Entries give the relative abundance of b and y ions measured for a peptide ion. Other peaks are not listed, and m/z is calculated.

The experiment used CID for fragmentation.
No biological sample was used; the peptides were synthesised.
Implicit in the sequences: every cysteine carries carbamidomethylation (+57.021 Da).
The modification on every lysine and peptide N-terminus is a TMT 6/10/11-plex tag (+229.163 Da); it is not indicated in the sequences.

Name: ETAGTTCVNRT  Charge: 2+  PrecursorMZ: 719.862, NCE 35
276.167	2	y2
359.213	40	b1
390.210	5	y3
460.260	26	b2
489.278	6	y4
490.235	1	y9++
531.298	24	b3
588.319	18	b4
649.309	10	y5
660.332	49	b10++
689.367	100	b5
750.356	12	y6
790.414	17	b6
851.404	8	y7
908.425	37	y8
950.445	27	b7
979.463	37	y9
1049.513	23	b8
1080.510	60	y10
1163.556	13	b9

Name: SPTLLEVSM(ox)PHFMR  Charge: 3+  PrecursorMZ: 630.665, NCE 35
295.647	3	y4++
306.159	12	y2
317.202	8	b1
344.173	9	y5++
417.691	8	y6++
453.228	14	y3
461.207	20	y7++
510.741	34	y8++
515.303	25	b3
575.263	12	y9++
590.287	9	y4
687.340	89	y5
688.347	28	y11++
719.384	12	b11++
741.471	64	b5
787.397	3	y13++
792.918	14	b12++
834.375	30	y6
858.439	27	b13++
870.513	100	b6
921.407	67	y7
969.582	20	b7
1020.475	19	y8
1056.614	12	b8
1149.518	8	y9
1203.649	5	b9

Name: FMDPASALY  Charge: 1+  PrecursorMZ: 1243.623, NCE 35
377.239	2	b1
508.279	5	b2
621.324	2	y6
623.306	100	b3
720.359	1	b4
791.396	7	b5
878.428	7	b6
949.465	25	b7
1062.549	63	b8